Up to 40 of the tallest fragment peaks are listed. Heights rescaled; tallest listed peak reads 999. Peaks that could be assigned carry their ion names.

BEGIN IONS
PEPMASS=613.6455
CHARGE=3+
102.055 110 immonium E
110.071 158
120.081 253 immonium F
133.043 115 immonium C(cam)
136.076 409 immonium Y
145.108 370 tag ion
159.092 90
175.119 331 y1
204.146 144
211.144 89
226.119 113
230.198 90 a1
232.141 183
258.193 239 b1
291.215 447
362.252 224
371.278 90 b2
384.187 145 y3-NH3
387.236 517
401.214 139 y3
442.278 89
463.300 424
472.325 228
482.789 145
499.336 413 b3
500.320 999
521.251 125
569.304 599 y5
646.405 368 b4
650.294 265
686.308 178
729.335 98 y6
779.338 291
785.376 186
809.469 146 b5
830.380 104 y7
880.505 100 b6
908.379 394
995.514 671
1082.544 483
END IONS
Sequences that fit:
1. [+144.1021]-LLQFYAETC[+57.0215]PAPER | high, 99%
Modifications: an iTRAQ 4-plex tag on the N-terminus and carbamidomethylation on C9
Elemental formula: C80[13C]3H127N20[15N]O24S
Error: -0.4 ppm
Intensity explained: 39%
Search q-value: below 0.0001
Precursor neutral mass: 1837.915 Da
Order taken from the database: P10-A11, P12-E13

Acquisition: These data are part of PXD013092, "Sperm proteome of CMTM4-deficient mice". Species sampled: Mus musculus. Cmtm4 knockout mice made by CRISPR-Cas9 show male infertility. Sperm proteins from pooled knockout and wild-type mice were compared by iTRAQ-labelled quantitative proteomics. Digest: trypsin. Acquisition was done on Q Exactive.